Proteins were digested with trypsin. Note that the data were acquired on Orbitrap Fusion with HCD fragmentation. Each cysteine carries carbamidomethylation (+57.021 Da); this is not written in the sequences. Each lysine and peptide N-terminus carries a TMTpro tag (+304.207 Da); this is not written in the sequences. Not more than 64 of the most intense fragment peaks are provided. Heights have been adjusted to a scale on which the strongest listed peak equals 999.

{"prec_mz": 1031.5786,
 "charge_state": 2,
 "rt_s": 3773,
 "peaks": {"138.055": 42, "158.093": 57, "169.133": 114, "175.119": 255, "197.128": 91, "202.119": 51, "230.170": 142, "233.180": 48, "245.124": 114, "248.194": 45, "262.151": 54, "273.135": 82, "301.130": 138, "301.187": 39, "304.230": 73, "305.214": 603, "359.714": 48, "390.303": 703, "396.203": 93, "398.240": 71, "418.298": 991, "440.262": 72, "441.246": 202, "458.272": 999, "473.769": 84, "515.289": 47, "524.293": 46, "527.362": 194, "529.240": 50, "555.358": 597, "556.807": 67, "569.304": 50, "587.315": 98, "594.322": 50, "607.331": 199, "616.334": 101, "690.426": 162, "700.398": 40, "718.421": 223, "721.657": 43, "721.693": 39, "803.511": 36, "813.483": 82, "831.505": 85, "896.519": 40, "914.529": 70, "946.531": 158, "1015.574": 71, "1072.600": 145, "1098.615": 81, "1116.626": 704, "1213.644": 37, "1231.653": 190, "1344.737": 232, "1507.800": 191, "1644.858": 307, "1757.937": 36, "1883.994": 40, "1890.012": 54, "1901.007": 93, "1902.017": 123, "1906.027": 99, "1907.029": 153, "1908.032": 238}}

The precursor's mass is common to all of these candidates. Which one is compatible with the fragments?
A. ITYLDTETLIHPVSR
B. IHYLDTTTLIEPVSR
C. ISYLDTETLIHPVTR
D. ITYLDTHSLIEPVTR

Candidate B: IHYLDTTTLIEPVSR.

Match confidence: confident, 99%
Identified fragments:
- 158.093: y1-NH3
- 169.133: PV-CO internal
- 175.119: y1
- 197.128: PV internal
- 245.124: y2-NH3
- 262.151: y2
- 273.135: HY-CO internal
- 301.130: HY internal
- 305.214: tag ion
- 390.303: a1
- 398.240: y7-H2O²⁺
- 418.298: b1
- 440.262: y4-H2O
- 441.246: y4-NH3
- 458.272: y4
- 527.362: a2
- 529.240: HYLD internal
- 555.358: b2
- 569.304: y5-H2O
- 587.315: y5
- 607.331: y11-H2O²⁺
- 616.334: y11²⁺
- 690.426: a3
- 700.398: y6
- 718.421: b3
- 803.511: a4
- 813.483: y7
- 831.505: b4
- 896.519: y8-H2O
- 914.529: y8
- 946.531: b5
- 1015.574: y9
- 1098.615: y10-H2O
- 1116.626: y10
- 1213.644: y11-H2O
- 1231.653: y11
- 1344.737: y12
- 1507.800: y13
- 1644.858: y14